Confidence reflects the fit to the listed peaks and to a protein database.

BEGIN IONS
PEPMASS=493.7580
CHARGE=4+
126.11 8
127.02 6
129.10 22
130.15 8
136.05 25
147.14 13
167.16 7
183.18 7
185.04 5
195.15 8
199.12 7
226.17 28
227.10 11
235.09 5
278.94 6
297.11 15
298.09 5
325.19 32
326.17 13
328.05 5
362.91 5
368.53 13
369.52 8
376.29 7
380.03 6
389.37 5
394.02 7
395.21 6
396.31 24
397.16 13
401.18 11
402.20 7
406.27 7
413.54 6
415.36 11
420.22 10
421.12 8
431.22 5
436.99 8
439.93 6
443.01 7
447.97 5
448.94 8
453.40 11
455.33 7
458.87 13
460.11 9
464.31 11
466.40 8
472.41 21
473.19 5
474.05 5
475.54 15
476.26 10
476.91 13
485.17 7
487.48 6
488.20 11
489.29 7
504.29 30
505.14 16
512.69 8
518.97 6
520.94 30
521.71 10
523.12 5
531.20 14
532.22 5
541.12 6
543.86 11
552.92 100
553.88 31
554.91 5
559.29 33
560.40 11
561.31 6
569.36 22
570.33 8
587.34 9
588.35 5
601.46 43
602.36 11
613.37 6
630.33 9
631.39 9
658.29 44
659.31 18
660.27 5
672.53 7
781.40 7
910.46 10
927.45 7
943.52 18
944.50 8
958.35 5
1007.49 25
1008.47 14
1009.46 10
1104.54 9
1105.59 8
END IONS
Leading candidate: APQVYVLPPPEEEM(+15.99)TKK [0.99]
Modifications: oxidation on M14 | Theoretical neutral mass: 1971.0023 Da | Precursor mass error: +0.3 ppm | Bonds covered: 10 of 16 | Precursor neutral mass: 1971.003 Da | Order taken from the database: A1-Q3, V6-L7, E12-M14, T15-K16
Interpreted peaks: 147.14 y1; 376.29 y3; 781.40 y6; 910.46 y7; 1007.49 y8; 504.29 y8 2+; 1104.54 y9; 552.92 y9 2+; 601.46 y10 2+; 297.11 b3; 396.31 b4; 559.29 b5; 129.10 y1-H2O; 587.34 b11-H2O 2+; 630.33 a6; 658.29 b6 or y11 2+; 136.05 imm(Y); 560.40 b5 M+1; 1008.47 y8 M+1

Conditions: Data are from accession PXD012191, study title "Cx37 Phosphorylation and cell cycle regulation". Organism(s): Mus musculus. Cx37 immunoprecipitated (anti-V5 or anti-Cx37), SDS-PAGE, Coomassie band excised, in-gel trypsin digestion, C18 desalting; nanoLC on 50 cm EASY-Spray C18, positive ESI, Orbitrap Fusion Lumos MS/MS. Sample details: strain: iRin37-WT (rat insulinoma cell line); material: cells, immunoprecipitated Cx37 gel band; genotype: doxycycline-inducible wild type Cx37; time: 24 h doxycycline induction; extract: Cx37 immunoprecipitation, in-gel trypsin digest. Acquisition was done on Orbitrap Fusion Lumos. MS2 resolution: low (0.5 m/z tolerance).